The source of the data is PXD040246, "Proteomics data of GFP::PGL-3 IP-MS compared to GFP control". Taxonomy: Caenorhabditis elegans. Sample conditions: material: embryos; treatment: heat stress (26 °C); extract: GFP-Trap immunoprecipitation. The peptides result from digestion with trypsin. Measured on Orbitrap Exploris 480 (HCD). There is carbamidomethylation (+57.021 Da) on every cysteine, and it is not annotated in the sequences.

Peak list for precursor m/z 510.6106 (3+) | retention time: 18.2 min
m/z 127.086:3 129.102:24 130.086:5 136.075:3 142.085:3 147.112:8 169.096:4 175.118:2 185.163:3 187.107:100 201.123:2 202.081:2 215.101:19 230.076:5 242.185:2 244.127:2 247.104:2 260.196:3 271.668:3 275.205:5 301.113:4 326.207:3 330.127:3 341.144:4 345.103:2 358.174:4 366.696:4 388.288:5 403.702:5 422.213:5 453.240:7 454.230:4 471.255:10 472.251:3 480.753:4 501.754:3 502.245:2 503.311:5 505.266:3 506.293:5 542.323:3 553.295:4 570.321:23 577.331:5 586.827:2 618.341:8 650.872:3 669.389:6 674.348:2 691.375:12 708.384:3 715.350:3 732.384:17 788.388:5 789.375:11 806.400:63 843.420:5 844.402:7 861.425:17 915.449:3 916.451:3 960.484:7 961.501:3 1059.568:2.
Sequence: NDKLVVENDDLKK
Certainty: 0.99
PTMs: none
Molecular formula: C65H112N18O24
Theoretical neutral mass: 1528.8097 Da
Precursor mass error: +0.2 ppm
Share of listed intensity explained: 43%
Backbone bonds with an ion: 12 of 12
Protein match: Lamin-1 (lmn-1, Q21443)
Position in protein: 169-181
Protein's organism: Caenorhabditis elegans
Measured neutral mass: 1528.810 Da
Identified fragments:
- 129.102: y1-H2O
- 130.086: y1-NH3
- 147.112: y1
- 202.081: a2
- 230.076: b2
- 275.205: y2
- 341.144: b3-NH3
- 345.103: int NDD
- 358.174: b3
- 366.696: y6 2+
- 388.288: y3
- 422.213: y7-H2O 2+
- 453.240: b4-H2O
- 454.230: b4-NH3
- 471.255: b4
- 480.753: y8 2+
- 503.311: y4
- 542.323: a5
- 553.295: b5-NH3
- 570.321: b5
- 586.827: y10 2+
- 618.341: y5
- 650.872: y11 2+
- 669.389: b6
- 708.384: y12 2+
- 715.350: y6-NH3
- 732.384: y6
- 843.420: y7-H2O
- 844.402: y7-NH3
- 861.425: y7
- 960.484: y8
- 1059.568: y9